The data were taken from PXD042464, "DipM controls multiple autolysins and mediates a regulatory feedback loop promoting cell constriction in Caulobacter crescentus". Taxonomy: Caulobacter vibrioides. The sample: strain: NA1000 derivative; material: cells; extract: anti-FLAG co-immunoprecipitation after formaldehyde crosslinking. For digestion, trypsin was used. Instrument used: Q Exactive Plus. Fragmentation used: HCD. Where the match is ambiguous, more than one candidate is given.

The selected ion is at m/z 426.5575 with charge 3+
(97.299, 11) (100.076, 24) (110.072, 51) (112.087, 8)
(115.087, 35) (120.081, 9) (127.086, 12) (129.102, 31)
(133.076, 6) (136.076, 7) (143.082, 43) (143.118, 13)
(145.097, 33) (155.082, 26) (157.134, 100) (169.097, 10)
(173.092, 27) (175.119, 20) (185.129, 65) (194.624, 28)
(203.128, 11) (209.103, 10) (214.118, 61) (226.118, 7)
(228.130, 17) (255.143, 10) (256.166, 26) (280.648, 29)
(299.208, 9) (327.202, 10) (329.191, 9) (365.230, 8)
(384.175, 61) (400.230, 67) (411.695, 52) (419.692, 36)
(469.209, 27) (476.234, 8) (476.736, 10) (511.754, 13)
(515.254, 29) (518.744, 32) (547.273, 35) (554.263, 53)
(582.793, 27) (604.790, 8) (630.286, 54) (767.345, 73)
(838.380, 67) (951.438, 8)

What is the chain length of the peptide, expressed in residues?
Its length is 13 residues.

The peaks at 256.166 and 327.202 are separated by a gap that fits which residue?
The gap equals 71.036 and corresponds to alanine (A), which has a residue mass of 71.037.

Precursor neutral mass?
Multiplying (m/z − 1.00728) by 3 gives a neutral mass of 1276.651 Da.

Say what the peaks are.
| m/z | ion |
|---|---|
| 175.119 | y1 +R |
| 329.191 | y3 +GP |
| 400.230 | y4 +A |
| 515.254 | y5 +D |
| 630.286 | y6 +D |
| 767.345 | y7 +H |
| 384.175 | y7 2+ |
| 838.380 | y8 +A |
| 419.692 | y8 2+ |
| 476.234 | y9 2+ +L |
| 511.754 | y10 2+ +A |
| 547.273 | y11 2+ +A |
| 582.793 | y12 2+ +A |
| 185.129 | b2 +IA |
| 256.166 | b3 +A |
| 327.202 | b4 +A |
| 255.143 | y2-NH3 |
| 157.134 | a2 |
| 299.208 | a4 |
| 115.087 | internal AA-CO |
| 127.086 | internal GP-CO |
| 143.082 | internal AA |
| 155.082 | internal GP |
| 209.103 | internal AH |
| 214.118 | internal AAA |
| 226.118 | internal AGP |
| 110.072 | imm H |
| 112.087 | imm R-NH3 |
| 476.736 | y9 2+ M+1 |

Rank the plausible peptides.
IAAALAHDDAGPR
ID confidence: 99%

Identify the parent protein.
FtsZ-localized protein C (fzlC, A0A0H3C3S1), residues 310 to 322.